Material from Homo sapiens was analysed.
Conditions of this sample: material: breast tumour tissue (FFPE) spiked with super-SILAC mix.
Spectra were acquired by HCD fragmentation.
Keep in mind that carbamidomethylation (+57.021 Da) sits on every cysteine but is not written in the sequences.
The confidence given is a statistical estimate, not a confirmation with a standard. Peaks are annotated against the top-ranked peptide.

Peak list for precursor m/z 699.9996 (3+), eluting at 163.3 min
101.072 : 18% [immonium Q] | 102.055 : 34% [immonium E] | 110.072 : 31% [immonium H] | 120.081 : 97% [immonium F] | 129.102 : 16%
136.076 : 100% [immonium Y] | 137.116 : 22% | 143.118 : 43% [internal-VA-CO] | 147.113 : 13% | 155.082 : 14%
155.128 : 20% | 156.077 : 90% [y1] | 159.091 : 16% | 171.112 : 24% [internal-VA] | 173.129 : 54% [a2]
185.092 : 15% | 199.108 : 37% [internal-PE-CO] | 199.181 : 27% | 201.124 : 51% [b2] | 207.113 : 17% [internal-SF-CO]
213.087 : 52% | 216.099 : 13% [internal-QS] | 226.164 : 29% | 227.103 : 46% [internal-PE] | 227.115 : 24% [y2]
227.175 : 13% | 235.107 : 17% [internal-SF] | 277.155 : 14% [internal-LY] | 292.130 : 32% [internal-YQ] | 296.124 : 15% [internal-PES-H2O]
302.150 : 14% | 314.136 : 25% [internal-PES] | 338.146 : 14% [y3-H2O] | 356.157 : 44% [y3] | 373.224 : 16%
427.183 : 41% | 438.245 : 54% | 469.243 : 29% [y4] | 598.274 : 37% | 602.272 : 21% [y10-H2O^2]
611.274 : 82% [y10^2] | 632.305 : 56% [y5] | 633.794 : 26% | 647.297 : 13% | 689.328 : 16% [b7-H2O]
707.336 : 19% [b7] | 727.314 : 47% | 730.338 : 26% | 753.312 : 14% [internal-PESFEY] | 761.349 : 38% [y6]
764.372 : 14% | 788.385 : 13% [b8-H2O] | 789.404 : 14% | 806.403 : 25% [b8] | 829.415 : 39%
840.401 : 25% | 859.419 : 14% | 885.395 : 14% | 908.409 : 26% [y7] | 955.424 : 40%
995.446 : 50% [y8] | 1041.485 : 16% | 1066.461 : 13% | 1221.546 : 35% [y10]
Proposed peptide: SLYQSAGVAPESFEYIEAH
Match probability: 0.99
Other contenders: none
Modifications: none
Chemical formula: C95H136N22O32
Theoretical neutral mass: 2096.9691 Da
Precursor error: +3.7 ppm
Share of listed intensity explained: 64%
Cleavages seen: 12 of 18
Protein's organism: Homo sapiens